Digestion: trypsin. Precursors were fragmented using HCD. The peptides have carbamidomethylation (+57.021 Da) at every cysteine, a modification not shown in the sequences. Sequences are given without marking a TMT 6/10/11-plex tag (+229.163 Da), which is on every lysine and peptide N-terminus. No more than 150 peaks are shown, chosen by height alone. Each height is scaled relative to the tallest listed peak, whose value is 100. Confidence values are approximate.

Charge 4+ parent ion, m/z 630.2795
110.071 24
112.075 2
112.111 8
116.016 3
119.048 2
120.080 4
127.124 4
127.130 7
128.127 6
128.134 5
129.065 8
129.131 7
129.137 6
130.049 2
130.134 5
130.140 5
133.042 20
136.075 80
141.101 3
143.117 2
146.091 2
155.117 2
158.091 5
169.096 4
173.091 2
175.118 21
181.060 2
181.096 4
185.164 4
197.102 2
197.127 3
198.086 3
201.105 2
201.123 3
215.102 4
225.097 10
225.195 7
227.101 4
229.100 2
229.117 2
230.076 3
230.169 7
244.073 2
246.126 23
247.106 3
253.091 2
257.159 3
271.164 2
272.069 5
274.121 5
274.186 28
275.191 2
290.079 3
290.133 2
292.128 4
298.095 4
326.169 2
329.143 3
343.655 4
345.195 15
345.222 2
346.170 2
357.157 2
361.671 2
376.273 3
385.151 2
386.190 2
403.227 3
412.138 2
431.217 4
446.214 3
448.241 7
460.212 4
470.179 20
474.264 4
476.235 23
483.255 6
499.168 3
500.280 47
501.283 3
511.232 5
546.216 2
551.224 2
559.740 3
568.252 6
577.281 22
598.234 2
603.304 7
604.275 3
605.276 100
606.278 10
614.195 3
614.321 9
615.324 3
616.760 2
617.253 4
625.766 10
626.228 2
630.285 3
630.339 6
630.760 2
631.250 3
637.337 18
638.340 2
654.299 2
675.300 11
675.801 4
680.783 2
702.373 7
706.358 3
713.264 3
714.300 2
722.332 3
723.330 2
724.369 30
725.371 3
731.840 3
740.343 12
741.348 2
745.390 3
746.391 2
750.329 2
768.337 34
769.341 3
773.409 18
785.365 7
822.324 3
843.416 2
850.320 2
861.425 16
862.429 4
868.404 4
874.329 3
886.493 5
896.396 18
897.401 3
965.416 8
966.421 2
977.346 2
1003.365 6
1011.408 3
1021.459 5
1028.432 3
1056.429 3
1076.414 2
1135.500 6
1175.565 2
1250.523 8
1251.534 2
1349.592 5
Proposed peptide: DMEYQCIVDNCHSHPEVR
Reliability: confident, 99%
Modified residues: only the fixed ones
Monoisotopic mass: 2517.1038 Da
Matched intensity: 74%
Bond coverage: 17 of 17
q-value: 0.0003
Neutral mass: 2517.089 Da
Residues whose order the peaks leave open: none
Ion assignments:
b3 605.276
immonium Y 136.075
y4 500.280
b4 768.337
y6 724.369
y2 274.186
immonium H 110.071
b2 476.235
int. CI-CO 246.126
a3 577.281
y1 175.118
immonium C(cam) 133.042
b5 896.396
y5 637.337
y7 861.425
b1 345.195
a4 740.343
y11++ 675.300
y10++ 625.766
b3 13C 606.278
int. HS 225.097
y10 1250.523
reporter 129.131
a2 448.241
reporter 127.130
intact tag 230.169
reporter 129.137
y9 1135.500
y4-NH3 483.255
y9++ 568.252
reporter 128.127
reporter 130.140
int. CI 274.121
reporter 130.134
y8 1021.459
y11 1349.592
y8++ 511.232
y1-NH3 158.091
reporter 128.134
y11++ 13C 675.801
reporter 127.124
a5 868.404
y7 13C 862.429
int. YQ 292.128
int. VD 215.102
int. CH 298.095
int. PE 227.101
y10-NH3++ 617.253
y7++ 431.217
y2-NH3 257.159
int. VDN 329.143
y6-H2O 706.358
y6 13C 725.371
int. EV-CO 201.123
b4 13C 769.341
b6 1056.429
y3 403.227
int. DN 230.076
b5 13C 897.401
a6 1028.432
y9-NH3++ 559.740
int. NCHS 499.168
y4 13C 501.283
y12++ 731.840
int. HS-CO 197.102
y10-H2O++ 616.760
int. EV 229.117
int. PEV 326.169
y10 13C 1251.534
b4-H2O 750.329
y5 13C 638.340
y2 13C 275.191
y7-H2O 843.416
int. NCH 412.138
a4 13C 741.348